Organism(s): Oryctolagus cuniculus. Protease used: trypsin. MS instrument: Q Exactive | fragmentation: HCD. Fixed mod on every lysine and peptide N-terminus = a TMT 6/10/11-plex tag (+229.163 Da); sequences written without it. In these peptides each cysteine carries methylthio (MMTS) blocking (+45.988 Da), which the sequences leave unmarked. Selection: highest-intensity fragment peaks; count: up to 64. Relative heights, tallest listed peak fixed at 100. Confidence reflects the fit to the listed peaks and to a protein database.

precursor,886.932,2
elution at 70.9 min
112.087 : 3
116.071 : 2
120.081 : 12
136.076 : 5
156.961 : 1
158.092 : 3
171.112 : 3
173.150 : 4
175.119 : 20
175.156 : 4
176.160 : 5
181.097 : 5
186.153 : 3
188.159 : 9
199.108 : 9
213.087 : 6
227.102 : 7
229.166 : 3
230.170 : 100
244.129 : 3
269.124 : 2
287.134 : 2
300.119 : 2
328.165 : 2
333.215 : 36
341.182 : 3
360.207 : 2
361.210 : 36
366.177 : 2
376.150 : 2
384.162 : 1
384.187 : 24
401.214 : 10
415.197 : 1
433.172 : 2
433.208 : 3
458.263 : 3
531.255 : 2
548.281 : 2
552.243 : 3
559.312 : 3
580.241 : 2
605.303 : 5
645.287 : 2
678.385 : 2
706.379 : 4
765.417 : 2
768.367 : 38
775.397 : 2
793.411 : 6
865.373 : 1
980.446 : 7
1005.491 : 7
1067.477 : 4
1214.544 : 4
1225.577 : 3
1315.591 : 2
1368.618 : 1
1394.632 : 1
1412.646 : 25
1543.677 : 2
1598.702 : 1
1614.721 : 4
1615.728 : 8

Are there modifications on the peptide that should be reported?
Negative.

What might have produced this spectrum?
MPTFSPDYGFPER
Match probability: 0.99

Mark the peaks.
230.170 [tag ion]; 768.367 [y6+]; 361.210 [b1+]; 333.215 [a1+]; 1412.646 [y12+]; 384.187 [y3-NH3+]; 175.119 [y1+]; 120.081 [immonium F]; 401.214 [y3+]; 199.108 [internal-PT]; 1005.491 [b7+]; 980.446 [y8+]; 227.102 [internal-PE]; 793.411 [b5+]; 213.087 [internal-PD]; 605.303 [y5+]; 136.076 [immonium Y]; 181.097 [internal-PT-H2O]; 706.379 [b4+]; 1067.477 [y9+]; 1214.544 [y10+]; 559.312 [b3+]; 1225.577 [b9+]; 171.112 [internal-PT-CO]; 433.208 [internal-PTFS]; 158.092 [y1-NH3+]; 112.087 [immonium R-NH3]; 458.263 [b2+]; 678.385 [a4+]; 1315.591 [y11+]; 645.287 [internal-PTFSPD]; 376.150 [internal-PDY]; 580.241 [internal-PDYGF]; 300.119 [internal-SPD]; 433.172 [internal-PDYG]; 765.417 [a5+]; 287.134 [y2-NH3+]; 531.255 [y4-NH3+]; 548.281 [y4+]; 775.397 [b5-H2O+]; 1394.632 [y12-H2O+]